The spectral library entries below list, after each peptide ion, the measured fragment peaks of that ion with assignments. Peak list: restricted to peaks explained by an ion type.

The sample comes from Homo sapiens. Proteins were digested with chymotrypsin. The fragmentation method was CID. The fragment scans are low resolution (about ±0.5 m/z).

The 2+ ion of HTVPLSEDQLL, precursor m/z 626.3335
338.2 9 b3
504.4 14 b9(2+)
548.3 12 b5
560.8 100 b10(2+)
704.3 8 y6
746.3 9 b7-H2O
764.5 9 b7
861.5 9 b8-H2O
914.5 20 y8
1007.5 25 b9
1008.5 7 b9 M+1
Confidence: very strong, 99%